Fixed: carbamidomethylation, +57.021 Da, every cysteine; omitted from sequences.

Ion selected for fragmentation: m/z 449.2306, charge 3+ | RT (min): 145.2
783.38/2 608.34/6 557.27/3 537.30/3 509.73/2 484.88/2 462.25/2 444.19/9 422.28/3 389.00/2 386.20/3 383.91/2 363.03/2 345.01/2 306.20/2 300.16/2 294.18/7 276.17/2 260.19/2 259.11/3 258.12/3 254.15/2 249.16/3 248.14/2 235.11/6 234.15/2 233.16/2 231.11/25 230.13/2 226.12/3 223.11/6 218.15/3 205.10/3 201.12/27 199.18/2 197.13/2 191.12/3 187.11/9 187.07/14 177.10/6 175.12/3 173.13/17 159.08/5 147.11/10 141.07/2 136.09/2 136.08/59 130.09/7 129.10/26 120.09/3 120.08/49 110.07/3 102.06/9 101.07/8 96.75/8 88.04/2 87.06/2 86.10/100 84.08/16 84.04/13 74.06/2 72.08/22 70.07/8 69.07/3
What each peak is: 86.10 Imm-L/I; 136.08 Imm-Y; 120.08 Imm-F; 129.10 y1-H2O; 84.08 Imm-K-NH3; 187.07 int. GE; 84.04 Imm-E-H2O; 147.11 y1; 102.06 Imm-E; 444.19 b4-H2O; 101.07 a1; 130.09 y1-NH3; 294.18 y2; 235.11 int. YA; 177.10 int. FG-CO; 608.34 y5; 159.08 int. GE-CO; 422.28 y3; 537.30 y4; 557.27 b5-H2O; 386.20 y6++; 205.10 int. FG; 258.12 b2-H2O; 259.11 b2-NH3; 248.14 a2; 88.04 Imm-D; 276.17 y2-H2O; 300.16 int. GEI; 74.06 y1++
Best candidate: QFGEIYADKFK
Estimated probability: 0.99
Chemical formula: C64H92N14O18; Calculated monoisotopic mass: 1344.6714 Da; Explained intensity: 68%; Bonds covered: 6 of 10; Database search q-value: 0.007; Source protein: Tr-type G domain-containing protein (TRIADDRAFT_37398, B3RSP1); Location: 214-224; Neutral mass: 1344.670 Da; Order taken from the database: Q1-I5

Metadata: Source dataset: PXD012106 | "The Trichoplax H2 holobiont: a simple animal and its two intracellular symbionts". Taxon: Trichoplax sp. H2. Sample details: material: whole animals. Protease: trypsin. Acquisition details: instrument Q Exactive, fragmentation HCD.